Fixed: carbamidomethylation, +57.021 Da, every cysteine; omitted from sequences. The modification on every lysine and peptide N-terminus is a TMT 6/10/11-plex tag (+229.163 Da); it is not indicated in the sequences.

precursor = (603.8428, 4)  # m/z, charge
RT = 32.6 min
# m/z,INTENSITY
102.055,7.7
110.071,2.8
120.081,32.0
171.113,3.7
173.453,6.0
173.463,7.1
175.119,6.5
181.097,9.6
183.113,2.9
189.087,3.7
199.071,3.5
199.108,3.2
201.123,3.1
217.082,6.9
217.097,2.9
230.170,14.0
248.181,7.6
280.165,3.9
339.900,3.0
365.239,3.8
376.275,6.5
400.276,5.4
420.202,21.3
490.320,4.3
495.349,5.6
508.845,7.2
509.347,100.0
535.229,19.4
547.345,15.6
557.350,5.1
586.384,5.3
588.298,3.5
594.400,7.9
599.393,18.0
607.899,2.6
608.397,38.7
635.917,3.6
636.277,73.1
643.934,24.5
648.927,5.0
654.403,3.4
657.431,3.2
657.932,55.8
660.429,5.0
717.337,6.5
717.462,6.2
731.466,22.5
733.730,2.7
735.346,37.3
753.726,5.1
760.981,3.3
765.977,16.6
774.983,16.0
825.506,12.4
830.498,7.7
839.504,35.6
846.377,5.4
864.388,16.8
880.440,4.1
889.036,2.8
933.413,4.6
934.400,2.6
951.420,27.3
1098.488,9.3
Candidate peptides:
- GLFIKPTVFSEVTDNMR (confidence 0.99)
PTMs: only the fixed ones
Error: +5.5 ppm
Bond coverage: 13 of 16
Taxon: Homo sapiens
Measured neutral mass: 2411.342 Da
Residues the ladder does not order: G1-L2, P6-T7, N15-M16
Fragment annotation: 175.12 = y1; 420.20 = y3; 535.23 = y4; 636.28 = y5; 735.35 = y6; 864.39 = y7; 951.42 = y8; 1098.49 = y9; 400.28 = b2; 547.35 = b3; 660.43 = b4; 509.35 = b5^2; 608.40 = b7^2; 657.93 = b8^2; 731.47 = b9^2; 774.98 = b10^2; 839.50 = b11^2; 889.04 = b12^2; 717.34 = y6-18; 846.38 = y7-18; 933.41 = y8-18; 934.40 = y8-17; 599.39 = b7-18^2; 648.93 = b8-18^2; 765.98 = b10-18^2; 830.50 = b11-18^2; 171.11 = int PT-28; 181.10 = int PT-18; 183.11 = int TV-18; 189.09 = int SE-28; 199.07 = int SE-18; 199.11 = int PT; 201.12 = int TV; 217.08 = int SE; 102.06 = Imm-E; 120.08 = Imm-F; 230.17 = intact tag

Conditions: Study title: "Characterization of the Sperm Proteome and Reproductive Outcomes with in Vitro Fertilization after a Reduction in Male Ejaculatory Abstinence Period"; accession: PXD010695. The sample was obtained from Homo sapiens. Digestion enzyme: trypsin. These are HCD spectra acquired on Orbitrap Fusion.